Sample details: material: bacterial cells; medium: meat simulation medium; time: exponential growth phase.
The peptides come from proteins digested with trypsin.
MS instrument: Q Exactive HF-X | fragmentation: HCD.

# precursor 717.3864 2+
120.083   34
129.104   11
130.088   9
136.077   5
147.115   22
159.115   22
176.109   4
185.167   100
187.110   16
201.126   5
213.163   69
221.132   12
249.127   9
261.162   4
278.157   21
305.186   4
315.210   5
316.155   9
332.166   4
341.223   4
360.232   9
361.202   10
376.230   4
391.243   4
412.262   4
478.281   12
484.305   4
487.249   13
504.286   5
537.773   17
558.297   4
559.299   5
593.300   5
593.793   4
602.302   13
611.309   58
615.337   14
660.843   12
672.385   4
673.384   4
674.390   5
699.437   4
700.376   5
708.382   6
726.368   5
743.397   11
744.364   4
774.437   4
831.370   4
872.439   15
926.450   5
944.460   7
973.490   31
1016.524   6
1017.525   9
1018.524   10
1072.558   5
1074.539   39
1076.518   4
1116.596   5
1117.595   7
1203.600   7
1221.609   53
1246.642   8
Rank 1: LVFTTEQHSIMK, 99%
PTMs: none | Calculated mass: 1432.7384 Da | Error: +13.8 ppm | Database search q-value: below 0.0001 | Protein match: MFS transporter (KIJ07_04690, A0ABS7V2V4) | Position in protein: 47-58 | Measured neutral mass: 1432.758 Da
Marked peaks:
* 147.115 = y1
* 278.157 = y2
* 391.243 = y3
* 478.281 = y4
* 615.337 = y5
* 743.397 = y6
* 872.439 = y7
* 973.490 = y8
* 487.249 = y8++
* 1074.539 = y9
* 537.773 = y9++
* 1221.609 = y10
* 611.309 = y10++
* 660.843 = y11++
* 213.163 = b2
* 360.232 = b3
* 129.104 = y1-H2O
* 130.088 = y1-NH3
* 726.368 = y6-NH3
* 1203.600 = y10-H2O
* 602.302 = y10-H2O++
* 185.167 = a2
* 708.382 = p-H2O++
* 201.126 = int. SI
* 221.132 = int. FT-CO
* 249.127 = int. FT
* 332.166 = int. SIM
* 120.083 = immonium F